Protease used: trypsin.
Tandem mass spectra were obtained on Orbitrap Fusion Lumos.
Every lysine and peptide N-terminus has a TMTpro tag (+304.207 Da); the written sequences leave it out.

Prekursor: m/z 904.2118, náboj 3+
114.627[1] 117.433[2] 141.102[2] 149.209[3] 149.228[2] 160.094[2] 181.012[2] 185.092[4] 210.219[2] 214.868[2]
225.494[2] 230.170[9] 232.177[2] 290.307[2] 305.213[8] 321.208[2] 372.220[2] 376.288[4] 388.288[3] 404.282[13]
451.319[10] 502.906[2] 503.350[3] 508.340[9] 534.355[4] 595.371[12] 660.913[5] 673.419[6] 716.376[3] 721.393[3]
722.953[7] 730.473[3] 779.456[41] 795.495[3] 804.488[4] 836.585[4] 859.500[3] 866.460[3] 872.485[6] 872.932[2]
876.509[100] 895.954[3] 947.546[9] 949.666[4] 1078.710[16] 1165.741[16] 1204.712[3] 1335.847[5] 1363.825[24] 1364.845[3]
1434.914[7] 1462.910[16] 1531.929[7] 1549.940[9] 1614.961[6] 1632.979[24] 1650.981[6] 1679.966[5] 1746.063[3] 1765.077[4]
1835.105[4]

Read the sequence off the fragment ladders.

The 3+ precursor ion, m/z 904.2118, has neutral mass 2709.614 Da.

y ladder as read from the C-terminus, with water plus a proton (19.018) as the base:
y1 451.319: +432.301 = K(+304.21)
y2 508.340: +57.021 = G
y3 595.371: +87.031 = S
y5 779.456: +184.085 = a gap (could be P + S, in either order)
y6 876.509: +97.053 = P
y7 947.546: +71.037 = A
How far from the last y ion to MH+? 1763.07 = a gap, not read here

b fragments, read from the N-terminus, starting with one proton (1.007):
b1 404.282: +403.275 = V with the terminal +304.21
b2 836.585: +432.303 = K(+304.21)
b3 949.666: +113.081 = L/I
b4 1078.710: +129.044 = E
b5 1165.741: +87.031 = S
b ion 1462.910: +297.169 = a gap, not read here
b ion 1549.940: +87.030 = S
b ion 1650.981: +101.041 = T
b ion 1835.105: +184.124 = a gap (could be A + L/I, in either order)

Joining the ladders at b 1650.981 and y 947.546: 113.10 = L/I

Sequence with mass gaps: VKLES<gap 297.169>STLAP<gap 184.085>SGK. L stands for leucine or isoleucine, which have the same mass.

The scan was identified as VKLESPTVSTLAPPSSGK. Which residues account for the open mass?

297.169 = PTV (calculated 297.169)
184.085 = PS (calculated 184.085)
Total: 2709.610 Da calculated, 2709.614 Da from the precursor.

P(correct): 99%
Labelled peaks: y1 +K at 451.319; y2 +G at 508.340; y3 +S at 595.371; y5 +PS at 779.456; y6 +P at 876.509; y7 +A at 947.546; b1 +V at 404.282; b2 +K at 836.585; b3 +L at 949.666; b4 +E at 1078.710; b5 +S at 1165.741; b8 +PTV at 1462.910; b9 +S at 1549.940; b10 +T at 1650.981; b12 +LA at 1835.105; b7-H2O++ at 673.419; b8-H2O++ at 722.953; b9-H2O at 1531.929; b10-H2O at 1632.979; b11-H2O at 1746.063; a1 at 376.288; a8 at 1434.914; int. SP at 185.092; tag ion at 305.213